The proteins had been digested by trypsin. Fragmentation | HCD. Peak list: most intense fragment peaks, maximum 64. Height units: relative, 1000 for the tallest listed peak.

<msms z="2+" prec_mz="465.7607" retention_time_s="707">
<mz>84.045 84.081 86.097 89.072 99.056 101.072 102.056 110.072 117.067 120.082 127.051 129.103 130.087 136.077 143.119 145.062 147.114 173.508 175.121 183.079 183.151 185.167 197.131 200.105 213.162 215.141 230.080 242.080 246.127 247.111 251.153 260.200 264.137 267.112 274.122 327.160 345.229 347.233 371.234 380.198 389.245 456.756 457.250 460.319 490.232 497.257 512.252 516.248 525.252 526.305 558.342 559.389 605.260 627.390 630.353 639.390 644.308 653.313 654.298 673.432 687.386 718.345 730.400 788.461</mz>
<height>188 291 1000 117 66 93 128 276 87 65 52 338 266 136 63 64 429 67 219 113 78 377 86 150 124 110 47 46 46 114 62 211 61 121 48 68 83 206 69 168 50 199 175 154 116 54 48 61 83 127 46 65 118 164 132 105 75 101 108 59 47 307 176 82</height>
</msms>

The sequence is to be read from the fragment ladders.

The precursor appears at m/z 465.7607 with charge 2+; its neutral mass is 929.507 Da.

y series, C-terminal end first, starting from the mass of water plus a proton (19.018):
y1 147.114: +128.096 = K
y2 260.200: +113.086 = L/I
y3 389.245: +129.045 = E
y4 526.305: +137.060 = H
y5 639.390: +113.085 = L/I
From the last y ion up to MH+: 291.12 = maybe Q + Y; order not shown

These singly charged ions give only part of the sequence: [291.12 Da]LHELK. Leu and Ile weigh the same, so both are written L.

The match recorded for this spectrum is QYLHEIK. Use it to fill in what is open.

QY weighs 291.122, for the gap of 291.12.
Total: 929.497 Da calculated, 929.507 Da from the precursor.

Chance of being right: 99%
Peak labels: 147.114 = y1+; 260.200 = y2+; 389.245 = y3+; 526.305 = y4+; 639.390 = y5+; 129.103 = y1-H2O+; 130.087 = y1-NH3+; 371.234 = y3-H2O+; 274.122 = b2-H2O+; 525.252 = b4-NH3+; 653.313 = b5-H2O+; 654.298 = b5-NH3+; 327.160 = b5-H2O++; 101.072 = a1+; 264.137 = a2+; 456.756 = parent-H2O++; 457.250 = parent-NH3++; 251.153 = int(LH); 267.112 = int(HE); 380.198 = int(LHE); 84.045 = imm(E-H2O); 84.081 = imm(K-NH3); 86.097 = imm(L/I); 102.056 = imm(E); 110.072 = imm(H); 136.077 = imm(Y)